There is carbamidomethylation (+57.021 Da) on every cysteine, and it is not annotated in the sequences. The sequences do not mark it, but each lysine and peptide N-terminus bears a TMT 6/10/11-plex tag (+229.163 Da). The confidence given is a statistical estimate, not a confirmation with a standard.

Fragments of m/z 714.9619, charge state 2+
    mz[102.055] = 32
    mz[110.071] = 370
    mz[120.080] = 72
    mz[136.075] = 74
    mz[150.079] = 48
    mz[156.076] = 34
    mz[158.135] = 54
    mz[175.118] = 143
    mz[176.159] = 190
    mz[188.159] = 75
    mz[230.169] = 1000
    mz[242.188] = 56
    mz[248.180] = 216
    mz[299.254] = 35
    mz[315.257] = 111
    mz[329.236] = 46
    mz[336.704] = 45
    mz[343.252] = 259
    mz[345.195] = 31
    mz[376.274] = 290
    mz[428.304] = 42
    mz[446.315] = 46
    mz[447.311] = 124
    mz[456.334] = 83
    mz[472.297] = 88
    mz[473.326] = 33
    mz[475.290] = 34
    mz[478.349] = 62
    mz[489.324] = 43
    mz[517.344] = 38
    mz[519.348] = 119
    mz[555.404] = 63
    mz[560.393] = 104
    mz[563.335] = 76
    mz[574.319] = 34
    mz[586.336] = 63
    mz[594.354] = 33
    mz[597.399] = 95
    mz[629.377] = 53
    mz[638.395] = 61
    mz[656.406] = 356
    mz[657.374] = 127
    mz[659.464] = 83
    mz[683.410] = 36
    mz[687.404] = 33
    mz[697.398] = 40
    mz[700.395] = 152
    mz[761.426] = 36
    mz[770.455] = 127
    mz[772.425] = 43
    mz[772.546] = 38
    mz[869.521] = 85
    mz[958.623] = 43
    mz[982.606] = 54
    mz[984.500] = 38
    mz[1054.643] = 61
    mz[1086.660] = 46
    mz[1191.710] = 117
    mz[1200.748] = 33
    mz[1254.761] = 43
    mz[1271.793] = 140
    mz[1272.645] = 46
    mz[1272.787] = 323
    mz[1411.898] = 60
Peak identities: 376.274: y(1)+ +K; 447.311: y(2)+ +A; 560.393: y(3)+ +L; 659.464: y(4)+ +V; 772.546: y(5)+ +L; 1086.660: y(8)+ +ENA; 343.252: b(1)+ +L; 472.297: b(2)+ +E; 586.336: b(3)+ +N; 657.374: b(4)+ +A; 770.455: b(5)+ +L; 869.521: b(6)+ +V; 982.606: b(7)+ +L; 315.257: a(1)+; 629.377: a(4)+; 102.055: imm(E); 230.169: cleaved tag
Proposed peptide: LENALVLAK
Confidence: very high
Molecular formula: C60[13C]8H119N13[15N]2O17
Monoisotopic mass: 1427.9117 Da
Error: -1.7 ppm
Explained intensity: 40%
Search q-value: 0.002

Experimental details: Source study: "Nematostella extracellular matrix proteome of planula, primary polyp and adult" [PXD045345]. Source species: Nematostella vectensis. Recorded for this sample: material: decellularized mesoglea (extracellular matrix). Proteolysis was carried out with trypsin. Analysis was carried out on Q Exactive.